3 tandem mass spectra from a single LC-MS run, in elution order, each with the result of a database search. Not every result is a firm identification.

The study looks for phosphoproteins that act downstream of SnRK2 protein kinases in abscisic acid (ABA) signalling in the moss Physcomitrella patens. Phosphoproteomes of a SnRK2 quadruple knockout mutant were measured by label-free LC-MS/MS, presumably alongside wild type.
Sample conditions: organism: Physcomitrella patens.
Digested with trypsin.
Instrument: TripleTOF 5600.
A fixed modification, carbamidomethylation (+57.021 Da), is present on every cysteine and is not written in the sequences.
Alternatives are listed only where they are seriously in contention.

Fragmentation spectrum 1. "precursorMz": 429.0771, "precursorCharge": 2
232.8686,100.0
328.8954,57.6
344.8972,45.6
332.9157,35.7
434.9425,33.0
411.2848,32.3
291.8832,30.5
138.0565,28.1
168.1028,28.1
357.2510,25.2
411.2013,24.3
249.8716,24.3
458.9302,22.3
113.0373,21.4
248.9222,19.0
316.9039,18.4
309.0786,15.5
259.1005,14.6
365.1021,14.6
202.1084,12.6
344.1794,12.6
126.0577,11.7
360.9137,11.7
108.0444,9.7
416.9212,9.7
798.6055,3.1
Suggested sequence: no confident match

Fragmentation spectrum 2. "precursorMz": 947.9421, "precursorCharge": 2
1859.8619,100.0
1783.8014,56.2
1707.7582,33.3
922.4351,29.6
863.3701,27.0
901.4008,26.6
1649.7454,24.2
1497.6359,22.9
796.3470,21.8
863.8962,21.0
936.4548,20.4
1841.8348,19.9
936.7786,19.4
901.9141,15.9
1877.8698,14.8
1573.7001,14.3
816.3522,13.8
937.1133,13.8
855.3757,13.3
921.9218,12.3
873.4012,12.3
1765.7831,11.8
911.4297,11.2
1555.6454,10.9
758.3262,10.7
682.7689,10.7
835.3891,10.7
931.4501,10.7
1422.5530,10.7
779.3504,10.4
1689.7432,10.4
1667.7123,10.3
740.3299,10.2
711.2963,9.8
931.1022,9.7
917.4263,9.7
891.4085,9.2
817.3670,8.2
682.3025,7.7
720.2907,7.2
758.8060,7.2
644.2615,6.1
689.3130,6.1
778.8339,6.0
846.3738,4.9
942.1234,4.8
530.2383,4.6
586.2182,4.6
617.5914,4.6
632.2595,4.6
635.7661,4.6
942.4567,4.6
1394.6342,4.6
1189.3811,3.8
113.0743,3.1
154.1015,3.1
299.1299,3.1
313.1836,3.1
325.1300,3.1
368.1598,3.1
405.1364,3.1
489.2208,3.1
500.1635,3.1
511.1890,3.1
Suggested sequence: no reliable match

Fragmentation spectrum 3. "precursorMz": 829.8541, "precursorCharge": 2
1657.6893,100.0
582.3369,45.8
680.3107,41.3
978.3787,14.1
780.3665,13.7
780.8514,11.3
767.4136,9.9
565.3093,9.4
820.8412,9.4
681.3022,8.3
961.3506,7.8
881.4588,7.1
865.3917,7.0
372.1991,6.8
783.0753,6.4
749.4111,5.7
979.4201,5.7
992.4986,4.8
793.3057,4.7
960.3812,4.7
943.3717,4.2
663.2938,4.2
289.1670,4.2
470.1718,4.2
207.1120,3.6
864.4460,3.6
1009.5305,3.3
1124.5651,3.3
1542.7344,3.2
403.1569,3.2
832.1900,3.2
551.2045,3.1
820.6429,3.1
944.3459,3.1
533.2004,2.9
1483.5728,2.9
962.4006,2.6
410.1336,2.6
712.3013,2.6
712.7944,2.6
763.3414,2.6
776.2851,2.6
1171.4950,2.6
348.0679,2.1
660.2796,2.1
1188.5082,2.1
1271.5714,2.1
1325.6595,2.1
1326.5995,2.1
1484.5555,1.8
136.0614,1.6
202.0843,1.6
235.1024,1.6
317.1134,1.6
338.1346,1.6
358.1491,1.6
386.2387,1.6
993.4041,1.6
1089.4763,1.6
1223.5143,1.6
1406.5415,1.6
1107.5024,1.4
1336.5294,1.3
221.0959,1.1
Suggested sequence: unidentified